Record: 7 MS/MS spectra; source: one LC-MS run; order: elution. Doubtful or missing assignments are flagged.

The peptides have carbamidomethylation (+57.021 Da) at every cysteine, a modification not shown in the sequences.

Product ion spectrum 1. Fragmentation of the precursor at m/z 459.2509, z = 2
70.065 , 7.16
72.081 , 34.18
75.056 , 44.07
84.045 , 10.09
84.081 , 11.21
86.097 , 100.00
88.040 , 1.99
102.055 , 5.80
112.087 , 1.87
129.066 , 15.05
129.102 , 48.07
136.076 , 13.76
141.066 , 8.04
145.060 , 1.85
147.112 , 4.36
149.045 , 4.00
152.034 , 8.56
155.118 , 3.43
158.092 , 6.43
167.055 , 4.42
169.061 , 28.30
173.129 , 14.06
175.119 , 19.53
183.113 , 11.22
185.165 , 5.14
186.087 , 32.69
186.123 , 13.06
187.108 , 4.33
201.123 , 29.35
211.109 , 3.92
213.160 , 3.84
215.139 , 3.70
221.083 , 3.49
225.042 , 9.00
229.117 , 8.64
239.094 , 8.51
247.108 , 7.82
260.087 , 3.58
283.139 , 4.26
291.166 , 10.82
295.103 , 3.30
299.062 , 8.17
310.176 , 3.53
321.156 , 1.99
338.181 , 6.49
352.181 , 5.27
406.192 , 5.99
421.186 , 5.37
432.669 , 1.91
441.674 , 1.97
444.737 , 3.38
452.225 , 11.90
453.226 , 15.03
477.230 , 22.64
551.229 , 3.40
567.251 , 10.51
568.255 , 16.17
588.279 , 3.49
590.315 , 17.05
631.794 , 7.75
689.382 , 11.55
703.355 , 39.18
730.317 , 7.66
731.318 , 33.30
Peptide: EVVLADGSK 0.99
Chemical formula: C39H68N10O15; Monoisotopic mass: 916.4866 Da; Taxon: Pseudomonas aeruginosa
Fragment annotation:
* 72.081 = imm(V)
* 84.045 = imm(E-H2O)
* 84.081 = imm(K-NH3)
* 86.097 = imm(L/I)
* 88.040 = imm(D)
* 102.055 = a1
* 129.102 = y1-H2O
* 147.112 = y1
* 201.123 = a2
* 211.109 = b2-H2O
* 229.117 = b2
* 260.087 = DGS internal
* 291.166 = y3
* 310.176 = b3-H2O
* 406.192 = y4
* 477.230 = y5
* 590.315 = y6
* 689.382 = y7

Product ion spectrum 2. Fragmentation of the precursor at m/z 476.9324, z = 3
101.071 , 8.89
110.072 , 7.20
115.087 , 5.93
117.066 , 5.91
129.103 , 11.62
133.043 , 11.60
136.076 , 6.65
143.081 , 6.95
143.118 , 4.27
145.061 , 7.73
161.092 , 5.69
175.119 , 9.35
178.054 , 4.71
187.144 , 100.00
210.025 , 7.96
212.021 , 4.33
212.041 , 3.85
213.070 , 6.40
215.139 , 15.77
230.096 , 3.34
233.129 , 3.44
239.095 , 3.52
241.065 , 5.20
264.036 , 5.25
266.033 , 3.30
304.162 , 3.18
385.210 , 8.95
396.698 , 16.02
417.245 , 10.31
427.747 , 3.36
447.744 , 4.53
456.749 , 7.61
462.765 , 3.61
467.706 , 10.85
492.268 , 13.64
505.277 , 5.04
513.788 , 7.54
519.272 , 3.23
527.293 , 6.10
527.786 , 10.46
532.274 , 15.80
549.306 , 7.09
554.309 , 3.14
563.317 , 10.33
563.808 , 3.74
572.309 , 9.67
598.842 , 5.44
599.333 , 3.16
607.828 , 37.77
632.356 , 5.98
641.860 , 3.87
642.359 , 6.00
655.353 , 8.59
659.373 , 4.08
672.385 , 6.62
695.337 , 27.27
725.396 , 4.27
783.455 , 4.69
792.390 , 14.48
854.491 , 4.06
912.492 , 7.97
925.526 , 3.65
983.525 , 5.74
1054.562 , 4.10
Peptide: TLAAIRDQKEAAAA 0.90
Chemical formula: C60H105N19O21; Monoisotopic mass: 1427.7732 Da; Taxon: Pseudomonas aeruginosa
Fragment annotation:
* 101.071 = imm(Q)
* 143.081 = y2-H2O
* 161.092 = y2
* 187.144 = a2
* 215.139 = b2
* 527.786 = y10-H2O++
* 572.309 = y11++
* 599.333 = b11++
* 607.828 = y12++
* 1054.562 = y10-H2O

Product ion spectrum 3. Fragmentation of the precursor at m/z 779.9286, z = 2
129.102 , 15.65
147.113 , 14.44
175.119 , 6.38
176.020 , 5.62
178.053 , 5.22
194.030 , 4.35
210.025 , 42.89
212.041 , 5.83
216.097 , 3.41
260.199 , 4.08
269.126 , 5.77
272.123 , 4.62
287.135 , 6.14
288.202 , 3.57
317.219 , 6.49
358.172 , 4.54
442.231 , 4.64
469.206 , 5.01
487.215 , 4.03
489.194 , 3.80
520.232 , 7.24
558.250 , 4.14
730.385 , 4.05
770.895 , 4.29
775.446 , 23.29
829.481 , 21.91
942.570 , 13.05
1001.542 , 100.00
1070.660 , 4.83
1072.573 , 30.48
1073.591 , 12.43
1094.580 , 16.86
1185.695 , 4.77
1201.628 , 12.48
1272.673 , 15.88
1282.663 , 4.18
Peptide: TGNTDKLGLENVGIK 0.99
Chemical formula: C66H115N19O24; Monoisotopic mass: 1557.8362 Da; Taxon: Pseudomonas aeruginosa
Fragment annotation:
* 129.102 = y1-H2O
* 147.113 = y1
* 260.199 = y2
* 317.219 = y3
* 442.231 = b9-NH3++
* 489.194 = b5
* 730.385 = b7
* 829.481 = y8
* 942.570 = y9
* 1070.660 = y10
* 1185.695 = y11
Looks chimeric with: ASQAEAPEPYVGALR/2 at m/z 779.90, with y1 175.119, b3 287.135, y2 288.202, b4 358.172, b5 487.215, b6 558.250, y7 775.446, y9 1001.542, y11 1201.628

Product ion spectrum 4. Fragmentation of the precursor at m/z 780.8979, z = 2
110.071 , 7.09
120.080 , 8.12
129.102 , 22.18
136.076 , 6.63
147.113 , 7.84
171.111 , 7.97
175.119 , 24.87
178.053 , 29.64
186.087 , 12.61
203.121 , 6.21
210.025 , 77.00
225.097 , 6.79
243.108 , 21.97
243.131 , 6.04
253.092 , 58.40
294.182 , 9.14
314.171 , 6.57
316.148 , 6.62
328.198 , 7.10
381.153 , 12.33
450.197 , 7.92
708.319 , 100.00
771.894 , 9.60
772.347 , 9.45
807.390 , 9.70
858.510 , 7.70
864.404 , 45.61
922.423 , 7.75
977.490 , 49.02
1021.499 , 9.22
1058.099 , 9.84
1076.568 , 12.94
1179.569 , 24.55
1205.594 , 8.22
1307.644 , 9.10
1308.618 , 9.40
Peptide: GQGLEVLGVPSDDFK 0.99
Chemical formula: C69H109N17O24; Monoisotopic mass: 1559.7831 Da; Taxon: Pseudomonas aeruginosa
Fragment annotation:
* 120.080 = imm(F)
* 129.102 = y1-H2O
* 147.113 = y1
* 171.111 = GL internal
* 186.087 = b2
* 225.097 = b3-H2O
* 243.108 = b3
* 243.131 = LE internal
* 294.182 = y2
* 708.319 = y6
* 771.894 = precursor-H2O++
* 807.390 = y7
* 864.404 = y8
* 977.490 = y9
* 1076.568 = y10
* 1205.594 = y11

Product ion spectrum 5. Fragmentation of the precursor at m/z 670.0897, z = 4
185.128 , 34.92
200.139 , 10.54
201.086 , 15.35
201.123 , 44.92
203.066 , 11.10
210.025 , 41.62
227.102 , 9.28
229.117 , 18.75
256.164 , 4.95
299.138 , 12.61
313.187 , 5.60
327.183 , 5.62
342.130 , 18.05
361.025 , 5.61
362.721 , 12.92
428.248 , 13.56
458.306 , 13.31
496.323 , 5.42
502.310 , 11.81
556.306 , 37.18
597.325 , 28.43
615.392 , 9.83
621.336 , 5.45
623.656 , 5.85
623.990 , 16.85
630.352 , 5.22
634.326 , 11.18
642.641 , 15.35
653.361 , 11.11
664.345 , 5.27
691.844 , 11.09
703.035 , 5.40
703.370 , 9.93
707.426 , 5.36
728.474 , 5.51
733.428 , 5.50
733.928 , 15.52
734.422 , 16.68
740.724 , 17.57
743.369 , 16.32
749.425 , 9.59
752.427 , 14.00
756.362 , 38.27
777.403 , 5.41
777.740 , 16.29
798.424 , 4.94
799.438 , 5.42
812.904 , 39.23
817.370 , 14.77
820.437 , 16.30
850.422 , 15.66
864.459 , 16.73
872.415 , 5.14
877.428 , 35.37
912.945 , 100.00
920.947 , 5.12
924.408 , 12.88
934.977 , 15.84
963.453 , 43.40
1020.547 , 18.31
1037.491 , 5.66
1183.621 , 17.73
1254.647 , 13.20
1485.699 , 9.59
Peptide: DLAKQPVPEDVCAAYGVDKLEFGR 0.99
Chemical formula: C118H185N31O38S; Monoisotopic mass: 2676.3218 Da; Taxon: Pseudomonas aeruginosa
Fragment annotation:
* 201.123 = a2
* 229.117 = b2
* 327.183 = b6++
* 342.130 = PED internal
* 428.248 = b4
* 556.306 = b5
* 621.336 = y5
* 642.641 = y17+++
* 653.361 = b6
* 734.422 = b7-H2O
* 743.369 = y13++
* 749.425 = y6
* 752.427 = b7
* 850.422 = y15++
* 864.459 = y7
* 963.453 = y17++
* 1020.547 = y9
* 1183.621 = y10
* 1254.647 = y11
* 1485.699 = y13

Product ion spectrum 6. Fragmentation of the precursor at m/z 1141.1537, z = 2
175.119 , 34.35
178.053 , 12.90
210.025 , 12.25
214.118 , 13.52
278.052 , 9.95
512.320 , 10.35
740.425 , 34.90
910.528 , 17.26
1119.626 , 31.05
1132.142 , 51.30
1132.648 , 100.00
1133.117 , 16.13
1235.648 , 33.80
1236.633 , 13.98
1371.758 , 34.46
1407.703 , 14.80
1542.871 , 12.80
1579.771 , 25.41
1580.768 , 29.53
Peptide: ELLRVEGIPGGSSTGTLLAAALR 0.60; or something else 0.40
Fragment annotation:
* 175.119 = y1
* 214.118 = AAA internal
* 512.320 = b4
* 740.425 = b6
* 910.528 = b8
* 1132.142 = precursor-H2O++
* 1132.648 = precursor-NH3++
* 1371.758 = y15

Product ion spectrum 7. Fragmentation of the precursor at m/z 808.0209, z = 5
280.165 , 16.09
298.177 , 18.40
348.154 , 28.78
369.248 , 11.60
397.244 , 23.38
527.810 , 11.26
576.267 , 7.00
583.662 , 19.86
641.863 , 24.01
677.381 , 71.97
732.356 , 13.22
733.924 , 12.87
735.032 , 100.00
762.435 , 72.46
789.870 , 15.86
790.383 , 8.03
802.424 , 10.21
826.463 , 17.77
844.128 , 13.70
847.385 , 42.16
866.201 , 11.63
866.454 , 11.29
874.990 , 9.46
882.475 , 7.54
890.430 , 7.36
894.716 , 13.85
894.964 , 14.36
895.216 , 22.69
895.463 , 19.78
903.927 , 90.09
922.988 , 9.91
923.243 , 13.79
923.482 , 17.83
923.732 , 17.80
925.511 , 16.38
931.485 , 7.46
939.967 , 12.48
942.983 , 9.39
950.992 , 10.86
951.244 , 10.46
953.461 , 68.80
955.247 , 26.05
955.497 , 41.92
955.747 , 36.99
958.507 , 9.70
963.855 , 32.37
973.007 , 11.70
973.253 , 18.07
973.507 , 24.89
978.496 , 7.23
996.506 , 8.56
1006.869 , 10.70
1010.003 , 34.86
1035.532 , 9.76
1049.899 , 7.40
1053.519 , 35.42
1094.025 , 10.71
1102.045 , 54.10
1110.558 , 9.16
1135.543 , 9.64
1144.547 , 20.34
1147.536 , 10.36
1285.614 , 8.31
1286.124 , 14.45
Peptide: FAELDGAWKEPFDAQRPLDTPQGIALDRPQVATQVR 0.90
Chemical formula: C180H279N51O55; Monoisotopic mass: 4035.0603 Da; Taxon: Pseudomonas aeruginosa
Fragment annotation:
* 348.154 = b3
* 527.810 = y9++
* 576.267 = b5
* 583.662 = y16+++
* 641.863 = y11++
* 677.381 = y12++
* 733.924 = y13++
* 762.435 = y14++
* 826.463 = y15++
* 844.128 = y23+++
* 874.990 = y16++
* 882.475 = y24+++
* 925.511 = y17++
* 931.485 = y25+++
* 963.855 = y26+++
* 1006.869 = y27+++
* 1094.025 = b19++
* 1135.543 = b20-H2O++
* 1144.547 = b20++
* 1147.536 = b10
* 1285.614 = b23++
* 1286.124 = b23++ isotope

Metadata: The sample was sourced from Pseudomonas aeruginosa PAO1. Sample conditions: strain: PAO1; material: cell lysate; medium: iron-starvation medium. Protein digestion was performed with trypsin. Acquired on Q Exactive.